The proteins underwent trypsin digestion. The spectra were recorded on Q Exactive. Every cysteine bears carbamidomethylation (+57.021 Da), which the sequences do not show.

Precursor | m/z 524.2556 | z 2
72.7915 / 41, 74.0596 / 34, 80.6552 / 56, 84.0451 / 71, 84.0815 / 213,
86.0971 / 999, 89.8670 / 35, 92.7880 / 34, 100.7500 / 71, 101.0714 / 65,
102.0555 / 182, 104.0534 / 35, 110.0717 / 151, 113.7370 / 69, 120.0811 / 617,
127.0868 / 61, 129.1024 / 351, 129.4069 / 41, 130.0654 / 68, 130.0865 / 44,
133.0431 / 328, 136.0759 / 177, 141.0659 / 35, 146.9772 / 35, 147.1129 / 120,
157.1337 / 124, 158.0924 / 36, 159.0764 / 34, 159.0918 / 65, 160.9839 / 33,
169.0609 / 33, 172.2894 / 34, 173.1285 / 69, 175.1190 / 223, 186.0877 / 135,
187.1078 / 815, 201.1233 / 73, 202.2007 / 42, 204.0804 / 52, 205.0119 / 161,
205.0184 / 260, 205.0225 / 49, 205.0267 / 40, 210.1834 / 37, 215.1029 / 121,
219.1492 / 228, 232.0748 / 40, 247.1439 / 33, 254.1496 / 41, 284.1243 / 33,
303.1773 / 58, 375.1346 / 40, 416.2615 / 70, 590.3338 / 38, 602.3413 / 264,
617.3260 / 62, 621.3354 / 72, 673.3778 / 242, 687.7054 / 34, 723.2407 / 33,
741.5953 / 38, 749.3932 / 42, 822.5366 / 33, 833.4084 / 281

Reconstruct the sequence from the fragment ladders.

The precursor m/z of 524.2556 at charge 2+ translates to a neutral mass of 1046.497 Da.

y ladder, starting at 19.018 for water plus a proton, read from the C-terminus:
y1 175.1190: +156.1012 = R
y2 303.1773: +128.0583 = Q
y3 416.2615: +113.0842 = L/I
y4 602.3413: +186.0798 = W
y5 673.3778: +71.0365 = A
y6 833.4084: +160.0306 = C(+57.02)
Taking the last y ion from MH+ leaves 214.10 = a gap consistent with D + V

b ladder, read from the N-terminal end, beginning with a proton (1.007):
b2 215.1029: +214.0956 = a gap consistent with D + V
b3 375.1346: +160.0317 = C(+57.02)

What the steps support is [214.0956]CAWLQR; they leave the rest open. Mass does not tell L from I, so L stands for either.

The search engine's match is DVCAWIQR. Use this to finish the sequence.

DV accounts for the 214.0956 gap (calc. 214.095).
The whole peptide comes to 1046.497 Da, against 1046.497 measured.

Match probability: 0.99
Fragment annotation:
- 84.0451: immonium Q-NH3
- 86.0971: immonium L/I
- 101.0714: immonium Q
- 133.0431: immonium C(cam)
- 158.0924: y1-NH3
- 159.0918: immonium W
- 175.1190: y1
- 187.1078: a2
- 215.1029: b2
- 303.1773: y2
- 375.1346: b3
- 416.2615: y3
- 602.3413: y4
- 673.3778: y5
- 833.4084: y6